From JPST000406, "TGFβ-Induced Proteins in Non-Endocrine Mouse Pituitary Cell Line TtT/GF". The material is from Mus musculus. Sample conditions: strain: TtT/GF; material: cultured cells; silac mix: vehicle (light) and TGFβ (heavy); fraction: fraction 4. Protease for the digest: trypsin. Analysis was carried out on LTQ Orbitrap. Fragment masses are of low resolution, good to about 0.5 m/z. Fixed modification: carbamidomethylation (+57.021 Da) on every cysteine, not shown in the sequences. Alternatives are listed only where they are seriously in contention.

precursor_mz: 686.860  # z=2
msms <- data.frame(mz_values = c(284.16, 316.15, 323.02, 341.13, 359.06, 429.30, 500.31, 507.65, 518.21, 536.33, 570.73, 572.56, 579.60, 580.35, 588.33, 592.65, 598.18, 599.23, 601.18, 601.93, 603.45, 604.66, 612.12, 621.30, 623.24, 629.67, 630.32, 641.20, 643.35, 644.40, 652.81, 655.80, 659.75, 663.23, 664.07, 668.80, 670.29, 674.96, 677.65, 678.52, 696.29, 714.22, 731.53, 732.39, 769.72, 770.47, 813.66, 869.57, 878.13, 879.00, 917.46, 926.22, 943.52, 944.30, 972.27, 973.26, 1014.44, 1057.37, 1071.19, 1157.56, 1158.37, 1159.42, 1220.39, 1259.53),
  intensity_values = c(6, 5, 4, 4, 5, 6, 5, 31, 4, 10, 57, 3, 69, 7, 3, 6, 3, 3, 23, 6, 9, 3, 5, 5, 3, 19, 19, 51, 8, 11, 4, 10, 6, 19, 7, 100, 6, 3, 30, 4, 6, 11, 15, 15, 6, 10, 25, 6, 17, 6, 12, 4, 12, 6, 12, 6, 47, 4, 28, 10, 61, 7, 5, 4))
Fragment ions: [(284.16, "b3-H2O"), (316.15, "y2"), (341.13, "b4-H2O"), (359.06, "b4"), (429.30, "y3"), (507.65, "y8 2+"), (536.33, "y9 2+"), (570.73, "y10-H2O 2+"), (579.60, "y10 2+"), (603.45, "b6"), (623.24, "y5-H2O"), (630.32, "y11 2+"), (641.20, "y5"), (677.65, "p-H2O 2+"), (714.22, "b7-H2O"), (732.39, "b7"), (770.47, "y6"), (917.46, "y7"), (926.22, "b9-H2O"), (1014.44, "y8"), (1057.37, "b10"), (1071.19, "y9"), (1158.37, "y10"), (1159.42, "y10 13C"), (1220.39, "b11"), (1259.53, "y11")]
Sequence: ITSGPFEPDLYK(+6) (0.99)
Elemental formula: C58[13C]6H95N13O20
Calculated monoisotopic mass: 1371.7018 Da
Intensity explained: 56%
Backbone bonds with an ion: 10 of 11
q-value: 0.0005
Protein match: Proliferation-associated protein 2G4 (Pa2g4, P50580)
Residues: 333-344
Neutral mass: 1371.705 Da
Order taken from the database: P8-D9